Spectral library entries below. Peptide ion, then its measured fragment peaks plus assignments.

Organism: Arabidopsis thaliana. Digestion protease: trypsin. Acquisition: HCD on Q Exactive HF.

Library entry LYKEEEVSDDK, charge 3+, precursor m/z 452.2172
102.056; 0.12 [immonium E]
129.102; 1.00 [y_1-H2O]
130.086; 0.13 [y_1-NH3]
136.076; 0.61 [immonium Y]
147.113; 0.27 [y_1]
150.951; 0.11
208.755; 0.17
226.119; 0.06
228.928; 0.10
232.140; 0.07
233.965; 0.08
240.134; 0.06
244.129; 0.05 [y_2-H2O]
245.114; 0.05 [y_2-NH3]
246.939; 0.12
249.160; 0.33 [a_2]
262.140; 0.82 [y_2]
267.988; 0.08
275.139; 0.06
292.165; 0.19 [int. YK]
345.856; 0.13
373.851; 0.38
377.167; 0.12 [y_3]
391.820; 0.05
402.924; 0.08
421.206; 0.08 [int. YKE]
464.198; 0.63 [y_4]
510.230; 0.05
516.221; 0.08
531.239; 0.06 [y_9-NH3²⁺]
539.748; 0.24 [y_9²⁺]
563.268; 0.24 [y_5]
621.279; 0.17 [y_10²⁺]
679.291; 0.07
692.310; 0.10 [y_6]
792.377; 0.15 [b_6]
817.350; 0.06
821.349; 0.12 [y_7]
932.385; 0.12 [y_8-H2O]
950.396; 0.39 [y_8]
Reliability: very strong